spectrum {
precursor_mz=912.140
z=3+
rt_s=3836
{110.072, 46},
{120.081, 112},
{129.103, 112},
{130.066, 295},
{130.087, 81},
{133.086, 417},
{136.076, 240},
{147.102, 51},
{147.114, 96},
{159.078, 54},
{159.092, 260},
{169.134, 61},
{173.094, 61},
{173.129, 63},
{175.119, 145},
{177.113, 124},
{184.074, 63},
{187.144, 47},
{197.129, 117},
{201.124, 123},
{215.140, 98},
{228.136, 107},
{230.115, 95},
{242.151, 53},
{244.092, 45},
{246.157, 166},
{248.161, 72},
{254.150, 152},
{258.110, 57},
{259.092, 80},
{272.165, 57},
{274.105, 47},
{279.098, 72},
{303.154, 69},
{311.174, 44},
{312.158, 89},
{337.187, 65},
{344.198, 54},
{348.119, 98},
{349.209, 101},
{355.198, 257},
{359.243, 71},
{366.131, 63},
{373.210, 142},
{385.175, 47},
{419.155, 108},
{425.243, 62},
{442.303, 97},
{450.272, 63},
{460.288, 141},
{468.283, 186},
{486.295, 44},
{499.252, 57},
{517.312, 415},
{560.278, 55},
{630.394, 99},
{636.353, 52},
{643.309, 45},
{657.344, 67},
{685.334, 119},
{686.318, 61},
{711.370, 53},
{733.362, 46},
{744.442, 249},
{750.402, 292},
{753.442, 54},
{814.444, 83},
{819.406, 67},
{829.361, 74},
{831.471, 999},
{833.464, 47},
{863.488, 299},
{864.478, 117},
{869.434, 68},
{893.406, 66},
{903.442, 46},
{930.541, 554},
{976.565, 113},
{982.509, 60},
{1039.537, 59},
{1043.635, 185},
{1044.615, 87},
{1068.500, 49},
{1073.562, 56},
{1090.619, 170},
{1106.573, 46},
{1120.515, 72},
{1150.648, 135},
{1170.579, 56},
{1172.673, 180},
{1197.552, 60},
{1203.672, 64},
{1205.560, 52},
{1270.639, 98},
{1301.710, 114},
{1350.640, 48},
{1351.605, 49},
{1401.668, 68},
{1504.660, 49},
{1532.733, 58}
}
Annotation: y1 +R (175.119), y2 +A (246.157), y3 +I (359.243), y4 +T (460.288), y5 +G (517.312), y6 +L (630.394), y7 +N (744.442), y8 +S (831.471), y9 +V (930.541), y10 +L (1043.635), y11 +E (1172.673), y12 +E (1301.710), b2 +GT (159.078), b3 +I (272.165), b4 +T (373.210), b5 +I (486.295), y8-NH3 (814.444), b3-H2O (254.150), b4-H2O (355.198), b5-H2O (468.283), b7-H2O (711.370), b9-H2O (869.434), b10-H2O (982.509), b11-H2O (1039.537), internal GIG (228.136), internal DTG (274.105)
Hits:
* GTITIQDTGIGM[Oxidation]TQEELVSNLGTIAR | near certain
Mods: oxidation on M12 | From protein: Heat shock protein 75 kDa, mitochondrial (TRAP1, Q12931) | Order not shown by the fragments: G1-T2, Q6-Q14
Likely interfering peptide: KISIPVDISDSDMMLNIINSSITTK (3+), giving y1 (147.114), y2 (248.161), y3 (349.209), b4 (442.303), y7 (750.402), y8 (863.488), y10 (1090.619), b14 (1532.733)

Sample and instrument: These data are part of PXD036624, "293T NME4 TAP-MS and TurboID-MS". Sample: Homo sapiens. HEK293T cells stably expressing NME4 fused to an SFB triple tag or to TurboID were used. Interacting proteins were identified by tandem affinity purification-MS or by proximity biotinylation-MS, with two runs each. Recorded for this sample: strain: HEK293T; material: cells; treatment: bait: NME4. The enzyme used for digestion was trypsin. MS instrument: Q Exactive HF | fragmentation: HCD.